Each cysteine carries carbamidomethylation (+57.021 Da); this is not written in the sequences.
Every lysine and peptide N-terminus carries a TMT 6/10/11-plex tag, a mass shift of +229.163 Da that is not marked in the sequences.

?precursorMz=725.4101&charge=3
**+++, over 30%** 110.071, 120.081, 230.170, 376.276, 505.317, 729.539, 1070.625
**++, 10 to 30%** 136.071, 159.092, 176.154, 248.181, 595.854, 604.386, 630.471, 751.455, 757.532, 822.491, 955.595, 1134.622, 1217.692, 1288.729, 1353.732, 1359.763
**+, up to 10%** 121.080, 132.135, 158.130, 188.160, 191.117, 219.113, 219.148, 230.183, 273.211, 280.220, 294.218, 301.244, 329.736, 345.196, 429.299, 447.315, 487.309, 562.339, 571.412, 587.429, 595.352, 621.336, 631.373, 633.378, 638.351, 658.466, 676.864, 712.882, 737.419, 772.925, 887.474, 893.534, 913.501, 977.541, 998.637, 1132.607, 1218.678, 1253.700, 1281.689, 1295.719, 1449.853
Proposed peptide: KAVM(ox)DDFAAFVEK
Posterior probability: 0.99
Could also be: none in contention
Modified residues: oxidation on M4; Calculated monoisotopic mass: 2173.2062 Da; Precursor error: +1.1 ppm; Measured neutral mass: 2173.208 Da; Peptide ends: one end was not made by the enzyme; Order not shown by the fragments: M4-D6
Annotated peaks: 376.276 -> y1, 505.317 -> y2, 604.386 -> y3, 751.455 -> y4, 822.491 -> y5, 893.534 -> y6, 587.429 -> b1, 294.218 -> b1²⁺, 658.466 -> b2, 329.736 -> b2²⁺, 757.532 -> b3, 1134.622 -> b6, 1281.689 -> b7, 676.864 -> b8²⁺, 487.309 -> y2-H2O, 955.595 -> b5-CH4SO, 1070.625 -> b6-CH4SO, 1217.692 -> b7-CH4SO, 1288.729 -> b8-CH4SO, 1359.763 -> b9-CH4SO, 630.471 -> a2, 729.539 -> a3, 1253.700 -> a7, 120.081 -> imm F, 230.170 -> intact tag

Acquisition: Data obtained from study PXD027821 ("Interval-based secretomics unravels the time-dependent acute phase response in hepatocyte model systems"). Biological source: Homo sapiens. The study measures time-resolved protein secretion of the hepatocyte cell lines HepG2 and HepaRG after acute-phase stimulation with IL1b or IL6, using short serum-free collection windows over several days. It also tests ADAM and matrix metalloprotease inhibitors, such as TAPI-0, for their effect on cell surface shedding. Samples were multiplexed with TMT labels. Peptides were generated by digestion with trypsin. The instrument in this experiment was Q Exactive.